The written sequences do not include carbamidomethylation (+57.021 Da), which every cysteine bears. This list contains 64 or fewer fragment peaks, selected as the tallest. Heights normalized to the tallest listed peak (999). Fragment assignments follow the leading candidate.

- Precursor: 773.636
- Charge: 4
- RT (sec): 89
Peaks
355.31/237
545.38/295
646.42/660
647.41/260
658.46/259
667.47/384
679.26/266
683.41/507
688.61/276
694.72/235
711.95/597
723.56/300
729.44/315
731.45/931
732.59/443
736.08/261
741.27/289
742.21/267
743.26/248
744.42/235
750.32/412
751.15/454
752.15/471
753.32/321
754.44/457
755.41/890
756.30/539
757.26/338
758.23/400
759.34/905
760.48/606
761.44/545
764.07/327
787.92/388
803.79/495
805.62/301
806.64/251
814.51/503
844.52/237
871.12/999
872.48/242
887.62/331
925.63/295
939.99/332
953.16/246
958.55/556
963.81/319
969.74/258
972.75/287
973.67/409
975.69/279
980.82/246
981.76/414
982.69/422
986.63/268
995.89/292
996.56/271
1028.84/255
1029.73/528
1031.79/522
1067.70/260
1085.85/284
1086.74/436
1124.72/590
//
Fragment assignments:
683.41 → b7+
731.45 → y7+
732.59 → y7+ 13C
750.32 → y14++
814.51 → y15++
844.52 → y8+
871.12 → y16++
958.55 → y9+
975.69 → b18++
995.89 → y18++
1029.73 → y10+
1031.79 → y19++
1067.70 → b20++
1124.72 → b21++
Peptide: LADPNTASPYASYLQYGHIANIDDIIAGK
Confidence in the match: 0.90
Mods: none
Formula: C139H211N35O45
Calculated mass: 3090.5298 Da
Backbone bonds with an ion: 11 of 28
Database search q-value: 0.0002
Neutral mass: 3090.515 Da
Residues the ladder does not order: L1-A7, S8-Y10, S12-Y13, Y16-H18, D23-K29

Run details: The peptides result from digestion with trypsin. Data were collected on LTQ Orbitrap Velos. Low-resolution MS/MS; allow 0.5 m/z on fragment masses.